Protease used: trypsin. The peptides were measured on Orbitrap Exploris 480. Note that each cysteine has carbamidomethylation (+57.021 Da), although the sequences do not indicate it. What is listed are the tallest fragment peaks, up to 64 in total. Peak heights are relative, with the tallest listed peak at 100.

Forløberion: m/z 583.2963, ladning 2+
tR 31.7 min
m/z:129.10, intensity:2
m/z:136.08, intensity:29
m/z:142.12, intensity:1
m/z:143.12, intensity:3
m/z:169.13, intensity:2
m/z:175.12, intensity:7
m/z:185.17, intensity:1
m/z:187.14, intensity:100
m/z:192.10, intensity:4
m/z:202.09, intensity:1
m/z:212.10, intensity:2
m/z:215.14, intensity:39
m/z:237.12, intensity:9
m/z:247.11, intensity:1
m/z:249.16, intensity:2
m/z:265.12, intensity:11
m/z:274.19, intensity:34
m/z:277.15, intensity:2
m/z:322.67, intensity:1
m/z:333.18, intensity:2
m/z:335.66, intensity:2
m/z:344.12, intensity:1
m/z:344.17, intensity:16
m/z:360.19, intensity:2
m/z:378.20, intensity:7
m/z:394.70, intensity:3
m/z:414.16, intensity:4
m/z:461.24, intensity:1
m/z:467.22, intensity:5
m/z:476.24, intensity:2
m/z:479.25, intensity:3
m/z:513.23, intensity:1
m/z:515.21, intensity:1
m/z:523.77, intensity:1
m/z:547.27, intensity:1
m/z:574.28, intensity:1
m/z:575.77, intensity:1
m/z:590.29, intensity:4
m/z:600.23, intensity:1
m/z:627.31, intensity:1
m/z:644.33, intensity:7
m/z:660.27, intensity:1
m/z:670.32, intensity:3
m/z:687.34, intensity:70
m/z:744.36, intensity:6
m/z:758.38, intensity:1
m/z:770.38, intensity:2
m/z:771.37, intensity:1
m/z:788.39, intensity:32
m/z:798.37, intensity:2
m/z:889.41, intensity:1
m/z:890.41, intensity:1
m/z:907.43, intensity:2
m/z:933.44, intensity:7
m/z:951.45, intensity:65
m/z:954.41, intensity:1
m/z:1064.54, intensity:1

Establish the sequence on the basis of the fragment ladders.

Converting the precursor at m/z 583.2963 (2+) to neutral mass gives 1164.578 Da.

y-ion ladder, read starting at the C-terminus, from H2O plus a proton (19.018):
y1 175.12: +156.10 = R
y2 274.19: +99.07 = V
y4 476.24: +202.05 = a gap that fits D + S (order open)
y5 590.29: +114.05 = N
y6 687.34: +97.05 = P
y7 788.39: +101.05 = T
y8 951.45: +163.06 = Y
y9 1064.54: +113.09 = L/I
Last y -> MH+ (whole peptide): 101.05 = T

Stepping through the b ions from the N-terminus, beginning from a proton (1.007):
b2 215.14: +214.13 = a gap that fits L/I + T (order open)
b3 378.20: +163.06 = Y
b4 479.25: +101.05 = T

What the steps support is TLYTPN[202.05]VR; they leave the rest open. Read L as L or I.

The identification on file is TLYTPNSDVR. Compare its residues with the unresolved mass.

202.05: SD, 202.059 by calculation
Calculated mass 1164.578 Da; observed 1164.578 Da.

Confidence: 0.99
Peak assignments:
| m/z | ion |
|---|---|
| 136.08 | imm(Y) |
| 175.12 | y1 |
| 187.14 | a2 |
| 212.10 | internal-PN |
| 215.14 | b2 |
| 237.12 | internal-YT-CO |
| 247.11 | internal-YT-H2O |
| 249.16 | internal-LY-CO |
| 265.12 | internal-YT |
| 274.19 | y2 |
| 277.15 | internal-LY |
| 335.66 | y6-NH3^2+ |
| 344.17 | y6^2+ |
| 360.19 | b3-H2O |
| 378.20 | b3 |
| 394.70 | y7^2+ |
| 414.16 | internal-PNSD |
| 461.24 | b4-H2O |
| 467.22 | y8-H2O^2+ |
| 476.24 | y4 |
| 479.25 | b4 |
| 513.23 | internal-PNSDV |
| 523.77 | y9-H2O^2+ |
| 590.29 | y5 |
| 670.32 | y6-NH3 |
| 687.34 | y6 |
| 770.38 | y7-H2O |
| 771.37 | y7-NH3 |
| 788.39 | y7 |
| 933.44 | y8-H2O |
| 951.45 | y8 |
| 1064.54 | y9 |